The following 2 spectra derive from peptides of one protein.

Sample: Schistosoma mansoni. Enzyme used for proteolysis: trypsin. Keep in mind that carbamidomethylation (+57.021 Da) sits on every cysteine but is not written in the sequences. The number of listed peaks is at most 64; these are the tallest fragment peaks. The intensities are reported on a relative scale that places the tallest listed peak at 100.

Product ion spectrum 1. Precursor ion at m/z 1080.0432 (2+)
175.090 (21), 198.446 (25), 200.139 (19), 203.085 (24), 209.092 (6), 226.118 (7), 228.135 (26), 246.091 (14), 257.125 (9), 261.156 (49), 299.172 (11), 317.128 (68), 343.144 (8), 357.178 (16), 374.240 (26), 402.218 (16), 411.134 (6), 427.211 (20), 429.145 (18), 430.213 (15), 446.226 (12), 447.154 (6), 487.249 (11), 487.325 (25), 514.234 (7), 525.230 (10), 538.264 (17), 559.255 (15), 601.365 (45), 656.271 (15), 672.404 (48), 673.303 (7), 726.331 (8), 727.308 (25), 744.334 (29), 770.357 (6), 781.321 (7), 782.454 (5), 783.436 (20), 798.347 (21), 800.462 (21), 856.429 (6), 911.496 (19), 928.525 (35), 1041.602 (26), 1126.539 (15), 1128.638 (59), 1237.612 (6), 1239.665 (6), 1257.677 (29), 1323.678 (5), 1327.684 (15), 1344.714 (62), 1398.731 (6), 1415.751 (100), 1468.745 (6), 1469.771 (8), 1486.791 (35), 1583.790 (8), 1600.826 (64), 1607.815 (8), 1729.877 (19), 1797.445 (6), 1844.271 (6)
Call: AMNLENAASESIQQANLLNK (high, 99%)
Ions assigned:
a2: 175.090
internal-NL-CO: 200.139
b2: 203.085
internal-NL: 228.135
internal-MN: 246.091
internal-QQ: 257.125
y2: 261.156
internal-ANL: 299.172
b3: 317.128
internal-NLE: 357.178
y3: 374.240
a4: 402.218
b4: 430.213
y4: 487.325
b5: 559.255
y5: 601.365
b6-NH3: 656.271
y6: 672.404
b6: 673.303
b7-H2O: 726.331
b7-NH3: 727.308
b7: 744.334
y7-NH3: 783.436
b8-NH3: 798.347
y7: 800.462
y16-H2O++: 856.429
y8-NH3: 911.496
y8: 928.525
y9: 1041.602
y10: 1128.638
y11-H2O: 1239.665
y11: 1257.677
y12-NH3: 1327.684
y12: 1344.714
y13-NH3: 1398.731
y13: 1415.751
y14-NH3: 1469.771
y14: 1486.791
y15-NH3: 1583.790
y15: 1600.826
y16: 1729.877

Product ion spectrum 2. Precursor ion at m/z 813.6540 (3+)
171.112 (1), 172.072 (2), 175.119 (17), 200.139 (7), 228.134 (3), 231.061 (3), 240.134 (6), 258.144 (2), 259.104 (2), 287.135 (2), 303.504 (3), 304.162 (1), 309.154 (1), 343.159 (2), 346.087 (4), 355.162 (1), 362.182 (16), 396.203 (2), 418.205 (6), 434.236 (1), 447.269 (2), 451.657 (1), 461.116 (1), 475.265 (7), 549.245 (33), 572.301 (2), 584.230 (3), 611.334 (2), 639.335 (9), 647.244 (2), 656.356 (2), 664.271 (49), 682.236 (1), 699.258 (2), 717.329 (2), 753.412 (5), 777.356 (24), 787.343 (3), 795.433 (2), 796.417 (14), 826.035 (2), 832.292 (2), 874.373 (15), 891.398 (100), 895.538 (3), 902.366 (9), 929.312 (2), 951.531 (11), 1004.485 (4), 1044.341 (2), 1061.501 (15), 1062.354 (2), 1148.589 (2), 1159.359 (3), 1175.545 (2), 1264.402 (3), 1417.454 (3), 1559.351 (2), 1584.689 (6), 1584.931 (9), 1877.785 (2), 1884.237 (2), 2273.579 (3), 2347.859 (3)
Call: EKDNDDDDDDSNGINIDMNER (high, 99%)
Ions assigned:
internal-GI: 171.112
internal-NG: 172.072
y1: 175.119
internal-IN-CO: 200.139
internal-IN: 228.134
internal-DD: 231.061
b2-H2O: 240.134
b2: 258.144
internal-SNG: 259.104
y2-NH3: 287.135
y2: 304.162
internal-NID: 343.159
internal-DDD: 346.087
b3-H2O: 355.162
y3: 418.205
internal-DDDD: 461.116
y4: 549.245
b5-H2O: 584.230
y5-NH3: 647.244
y5: 664.271
b6-H2O: 699.258
y6: 777.356
b7: 832.292
y7-NH3: 874.373
y7: 891.398
b8-H2O: 929.312
y8: 1004.485
b9-H2O: 1044.341
y9: 1061.501
b9: 1062.354
b10-H2O: 1159.359
y10: 1175.545
b11: 1264.402
b13-H2O: 1417.454

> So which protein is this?
Myb domain-containing protein (A0A3Q0KHA3).

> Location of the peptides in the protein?
AMNLENAASESIQQANLLNK (116-135), EKDNDDDDDDSNGINIDMNER (360-380).

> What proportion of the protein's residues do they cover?
41/409 residues (10%).